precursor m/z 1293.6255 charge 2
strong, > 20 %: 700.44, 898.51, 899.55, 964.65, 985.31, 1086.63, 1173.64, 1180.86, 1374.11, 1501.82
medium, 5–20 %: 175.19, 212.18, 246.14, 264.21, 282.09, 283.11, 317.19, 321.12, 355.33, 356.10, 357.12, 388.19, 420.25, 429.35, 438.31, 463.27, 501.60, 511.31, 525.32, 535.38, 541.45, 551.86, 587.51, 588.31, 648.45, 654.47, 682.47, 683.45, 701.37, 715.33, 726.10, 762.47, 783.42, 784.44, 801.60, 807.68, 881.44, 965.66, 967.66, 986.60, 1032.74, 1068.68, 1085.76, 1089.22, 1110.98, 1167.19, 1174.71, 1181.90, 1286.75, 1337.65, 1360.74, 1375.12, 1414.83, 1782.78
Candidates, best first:
* SSGSLEGPPSWSQLSTSPTPGSAAAAR (confidence 99%)
Modified residues: none | Calculated mass: 2585.2358 Da | Cleavages seen: 13 of 26 | From protein: Serine/threonine-protein kinase tousled-like 1 (TLK1, Q9UKI8) | Position in protein: 6-32 | Measured neutral mass: 2585.236 Da | Cleavage: one end was not made by the enzyme | Order not shown by the fragments: S1-G7, P9-W11, T16-S17, P20-A23, A26-R27
Ions assigned:
m/z 175.19: y1 or b2
m/z 246.14: y2
m/z 317.19: y3
m/z 388.19: y4
m/z 587.51: y13++
m/z 682.47: y8-H2O
m/z 683.45: y8-NH3
m/z 700.44: y8
m/z 701.37: y8 isotope
m/z 715.33: b8
m/z 783.42: y9-H2O
m/z 784.44: a9 or y9-NH3
m/z 801.60: y9
m/z 881.44: b10-H2O
m/z 898.51: y10
m/z 985.31: y20++
m/z 1086.63: y12
m/z 1173.64: y13
m/z 1174.71: y13 isotope
m/z 1286.75: y14
m/z 1414.83: y15
m/z 1501.82: y16

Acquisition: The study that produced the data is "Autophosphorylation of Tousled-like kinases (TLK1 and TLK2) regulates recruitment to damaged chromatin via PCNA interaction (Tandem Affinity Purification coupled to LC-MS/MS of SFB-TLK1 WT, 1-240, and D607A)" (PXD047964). The sample was obtained from Homo sapiens. Conditions of this sample: strain: HEK293T; material: cells; treatment: tandem affinity purification with SFB-TLK1 bait; extract: streptavidin and S-protein affinity purified complexes. Cleaved with trypsin. The mass spectrometer used for acquisition was Orbitrap Fusion Lumos. The fragment scans are low resolution (about ±0.5 m/z).